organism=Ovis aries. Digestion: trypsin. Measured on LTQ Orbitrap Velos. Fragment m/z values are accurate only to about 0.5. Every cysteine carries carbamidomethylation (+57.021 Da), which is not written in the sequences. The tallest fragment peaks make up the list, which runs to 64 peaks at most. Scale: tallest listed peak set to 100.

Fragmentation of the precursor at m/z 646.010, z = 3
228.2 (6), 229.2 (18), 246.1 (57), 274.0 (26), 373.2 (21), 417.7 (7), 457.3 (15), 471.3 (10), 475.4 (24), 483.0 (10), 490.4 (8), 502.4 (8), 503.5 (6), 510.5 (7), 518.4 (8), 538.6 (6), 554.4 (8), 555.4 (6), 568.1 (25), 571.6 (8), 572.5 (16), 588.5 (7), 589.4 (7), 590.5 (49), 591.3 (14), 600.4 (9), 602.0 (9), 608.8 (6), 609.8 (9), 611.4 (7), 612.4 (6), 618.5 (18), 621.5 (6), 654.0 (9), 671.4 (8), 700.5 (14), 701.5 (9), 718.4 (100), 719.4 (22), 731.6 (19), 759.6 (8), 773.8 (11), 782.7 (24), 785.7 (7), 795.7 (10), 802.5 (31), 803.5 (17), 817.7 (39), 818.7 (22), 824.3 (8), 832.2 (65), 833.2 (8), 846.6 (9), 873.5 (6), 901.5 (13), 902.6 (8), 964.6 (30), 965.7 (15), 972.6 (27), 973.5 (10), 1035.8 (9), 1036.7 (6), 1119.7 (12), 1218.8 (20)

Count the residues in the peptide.
The peptide is 17 residues long.

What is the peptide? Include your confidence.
{"CLVEKGDVAFVKDQTVK": "near certain"}

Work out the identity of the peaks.
228.2 [y(2)-18], 229.2 [y(2)-17], 246.1 [y(2) or a(2)], 274.0 [b(2)], 373.2 [b(3)], 457.3 [y(4)-18], 475.4 [y(4)], 483.0 [y(8)^2], 502.4 [b(4)], 518.4 [y(9)^2], 568.1 [y(10)^2], 590.5 [y(5)], 591.3 [y(5)+i], 609.8 [b(11)^2], 654.0 [y(12)^2], 700.5 [y(6)-18], 718.4 [y(6)], 719.4 [y(6)+i], 731.6 [b(13)^2], 782.7 [y(14)^2], 795.7 [b(14)^2], 802.5 [b(7)], 803.5 [b(7)+i], 817.7 [y(7)], 818.7 [y(7)+i], 832.2 [y(15)^2], 901.5 [b(8)], 902.6 [b(8)+i], 964.6 [y(8)], 965.7 [y(8)+i], 972.6 [b(9)], 973.5 [b(9)+i], 1035.8 [y(9)], 1036.7 [y(9)+i], 1119.7 [b(10)], 1218.8 [b(11)]

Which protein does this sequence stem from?
Signal recognition particle receptor subunit beta (JEQ12_001804, A0A836AQP3), residues 1227 to 1243 (other genes whose proteins hold it: 1).